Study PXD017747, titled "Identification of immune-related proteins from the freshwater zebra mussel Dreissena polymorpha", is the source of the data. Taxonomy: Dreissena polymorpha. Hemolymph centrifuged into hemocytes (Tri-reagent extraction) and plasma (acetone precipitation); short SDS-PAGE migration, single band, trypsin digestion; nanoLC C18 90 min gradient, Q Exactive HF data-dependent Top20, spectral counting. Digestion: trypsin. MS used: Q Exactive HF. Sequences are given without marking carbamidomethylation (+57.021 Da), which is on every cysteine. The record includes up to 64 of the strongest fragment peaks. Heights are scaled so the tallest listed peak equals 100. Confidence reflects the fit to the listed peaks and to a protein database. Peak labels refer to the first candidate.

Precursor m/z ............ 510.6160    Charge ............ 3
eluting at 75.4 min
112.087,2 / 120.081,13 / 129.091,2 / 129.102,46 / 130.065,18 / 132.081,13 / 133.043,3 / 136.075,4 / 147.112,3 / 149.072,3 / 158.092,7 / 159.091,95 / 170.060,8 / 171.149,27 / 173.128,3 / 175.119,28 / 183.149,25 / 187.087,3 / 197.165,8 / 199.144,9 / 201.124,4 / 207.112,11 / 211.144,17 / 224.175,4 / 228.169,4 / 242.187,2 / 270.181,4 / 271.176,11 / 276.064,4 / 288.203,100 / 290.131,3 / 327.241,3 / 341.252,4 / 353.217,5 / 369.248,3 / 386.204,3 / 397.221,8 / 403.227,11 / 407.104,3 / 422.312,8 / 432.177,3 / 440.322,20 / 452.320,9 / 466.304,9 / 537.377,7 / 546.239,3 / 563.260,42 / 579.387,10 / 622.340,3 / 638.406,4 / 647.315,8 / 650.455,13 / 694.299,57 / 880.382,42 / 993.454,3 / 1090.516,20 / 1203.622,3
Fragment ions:
112.087: immonium R-NH3
133.043: immonium C(cam)
158.092: y1-NH3
159.091: immonium W
171.149: a2
175.119: y1
183.149: internal LP-CO
199.144: b2
211.144: internal LP
228.169: internal VK
242.187: internal KL
271.176: y2-NH3
276.064: internal CD
288.203: y2
327.241: b3
341.252: internal VKL
386.204: y3-NH3
397.221: internal PIW
403.227: y3
407.104: internal MCD
422.312: b4-H2O
432.177: y6-NH3++
440.322: b4
452.320: internal KLPI
537.377: b5
546.239: y4-NH3
563.260: y4
650.455: b6
694.299: y5
880.382: y6
993.454: y7
1090.516: y8
Peptide call: VVKLPIWMCDLR (99%)
PTMs: only the fixed ones
Formula: C70H116N18O16S2
Precursor error: +0.2 ppm
Cleavages seen: 10 of 11
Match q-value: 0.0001
Protein match: Cadherin (DPMN_007529, A0A9D4MXI7)
Protein positions: 1813-1824
Taxon: Dreissena polymorpha
Measured neutral mass: 1528.826 Da
Order not shown by the fragments: none